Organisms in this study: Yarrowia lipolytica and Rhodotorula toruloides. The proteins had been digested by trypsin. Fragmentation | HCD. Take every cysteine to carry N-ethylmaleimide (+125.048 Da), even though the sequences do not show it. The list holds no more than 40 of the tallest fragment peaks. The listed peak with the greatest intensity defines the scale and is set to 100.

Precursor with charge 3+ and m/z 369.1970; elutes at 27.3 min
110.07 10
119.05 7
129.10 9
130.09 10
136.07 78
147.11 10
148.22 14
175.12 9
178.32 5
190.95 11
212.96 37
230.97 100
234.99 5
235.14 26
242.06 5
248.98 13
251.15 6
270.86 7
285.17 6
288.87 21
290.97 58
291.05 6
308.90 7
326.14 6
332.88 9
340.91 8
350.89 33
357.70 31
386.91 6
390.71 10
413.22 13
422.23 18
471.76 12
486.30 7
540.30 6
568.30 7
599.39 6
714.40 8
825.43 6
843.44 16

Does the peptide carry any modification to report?
No, none.

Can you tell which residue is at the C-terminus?
Lysine, i.e. K.

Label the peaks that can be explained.
ion	m/z
y1-H2O	129.10
y1-NH3	130.09
Imm-Y	136.07
y1	147.11
a2	235.14
y4-NH3(2+)	285.17
y6(2+)	357.70
y3-NH3	413.22
y7(2+)	422.23
y8(2+)	471.76
y6	714.40
y7-H2O	825.43
y7	843.44

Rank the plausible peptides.
  YVEGARPWK (secure, 99%)

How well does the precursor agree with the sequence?
m/z (calc) = 369.1978; error = -2.2 ppm.

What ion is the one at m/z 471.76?
The ion at m/z 471.76 is y8(2+), corresponding to the last 8 residues (VEGARPWK), charge 2+.

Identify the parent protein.
Glutamate dehydrogenase (RHTO0S_01e13784g, A0A061AG18, Rhodotorula toruloides), residues 294 to 302; number of other genes with the same peptide: 2.

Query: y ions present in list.
y1, y6, y7 and y8.